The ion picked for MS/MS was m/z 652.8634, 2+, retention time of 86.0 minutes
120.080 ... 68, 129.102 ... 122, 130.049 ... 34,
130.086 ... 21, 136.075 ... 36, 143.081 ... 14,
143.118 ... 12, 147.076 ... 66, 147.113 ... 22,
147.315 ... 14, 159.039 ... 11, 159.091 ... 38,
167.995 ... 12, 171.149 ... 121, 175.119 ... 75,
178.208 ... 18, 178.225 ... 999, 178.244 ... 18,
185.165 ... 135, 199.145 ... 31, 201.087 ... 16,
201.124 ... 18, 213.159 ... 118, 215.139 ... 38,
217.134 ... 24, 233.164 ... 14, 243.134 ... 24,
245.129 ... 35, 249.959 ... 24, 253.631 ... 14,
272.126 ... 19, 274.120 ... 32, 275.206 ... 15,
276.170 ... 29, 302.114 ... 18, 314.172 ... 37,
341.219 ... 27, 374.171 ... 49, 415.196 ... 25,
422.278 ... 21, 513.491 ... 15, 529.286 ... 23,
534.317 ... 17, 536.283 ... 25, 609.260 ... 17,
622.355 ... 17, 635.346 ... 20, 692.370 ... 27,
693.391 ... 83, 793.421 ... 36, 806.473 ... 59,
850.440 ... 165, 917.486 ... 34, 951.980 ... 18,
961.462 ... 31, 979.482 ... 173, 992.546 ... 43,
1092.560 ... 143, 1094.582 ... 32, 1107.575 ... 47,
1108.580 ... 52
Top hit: IVIEGTGVFVDR (50%); alternatively LVIEGTGVFVDR (50%)
Assigned peaks for the leading candidate: y1 (175.12) | y4 (536.28) | y5 (635.35) | y6 (692.37) | y7 (793.42) | y8 (850.44) | y9 (979.48) | y10 (1092.56) | b2 (213.16) | y9-18 (961.46) | a2 (185.17) | immonium F (120.08)

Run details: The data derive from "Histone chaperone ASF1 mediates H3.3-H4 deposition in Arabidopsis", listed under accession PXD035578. Sample: Arabidopsis thaliana. Experimental condition: strain: Col-0; method: IP-MS, 140 min gradient, Orbitrap. Proteolytic enzyme: trypsin. The method of fragmentation was HCD.